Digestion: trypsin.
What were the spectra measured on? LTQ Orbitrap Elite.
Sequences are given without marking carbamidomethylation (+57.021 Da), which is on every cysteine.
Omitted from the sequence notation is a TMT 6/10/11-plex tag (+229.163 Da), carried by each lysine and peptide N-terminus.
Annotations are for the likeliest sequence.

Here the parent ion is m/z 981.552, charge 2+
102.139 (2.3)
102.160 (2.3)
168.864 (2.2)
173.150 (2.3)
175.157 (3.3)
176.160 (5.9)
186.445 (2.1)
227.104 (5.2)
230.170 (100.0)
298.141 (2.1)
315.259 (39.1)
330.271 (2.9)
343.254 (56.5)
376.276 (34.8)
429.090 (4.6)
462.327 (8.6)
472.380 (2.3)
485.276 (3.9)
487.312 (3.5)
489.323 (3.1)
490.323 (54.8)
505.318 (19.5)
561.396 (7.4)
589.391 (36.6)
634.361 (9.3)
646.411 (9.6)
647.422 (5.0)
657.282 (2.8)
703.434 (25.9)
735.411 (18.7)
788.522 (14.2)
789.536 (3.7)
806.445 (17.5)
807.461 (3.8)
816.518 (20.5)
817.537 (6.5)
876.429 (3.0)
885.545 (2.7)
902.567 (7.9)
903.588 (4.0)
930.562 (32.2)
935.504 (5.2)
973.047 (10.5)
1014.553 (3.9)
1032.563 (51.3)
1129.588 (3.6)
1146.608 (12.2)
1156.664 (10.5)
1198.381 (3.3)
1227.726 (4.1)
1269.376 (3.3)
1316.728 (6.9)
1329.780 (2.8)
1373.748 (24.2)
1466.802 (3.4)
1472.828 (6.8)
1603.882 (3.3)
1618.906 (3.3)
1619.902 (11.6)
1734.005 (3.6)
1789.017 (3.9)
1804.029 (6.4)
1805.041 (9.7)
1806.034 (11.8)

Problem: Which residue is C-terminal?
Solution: Lysine (K)

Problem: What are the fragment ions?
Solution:
y1: 376.276
y2: 505.318
y3: 634.361
y4: 735.411
y5: 806.445
b1: 343.254
b2: 490.323
b3: 589.391
b4: 646.411
b5: 703.434
b6: 816.518
b7: 930.562
b9: 1156.664
y2-H2O: 487.312
a1: 315.259
a2: 462.327
a3: 561.396
a6: 788.522
a7: 902.567
parent-NH3^2+: 973.047
int PE: 227.104
int PEA: 298.141
whole tag: 230.170

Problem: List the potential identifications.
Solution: IFVGGLNPEATEEK, probability 99%

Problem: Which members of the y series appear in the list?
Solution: y1, y2, y3, y4 and y5.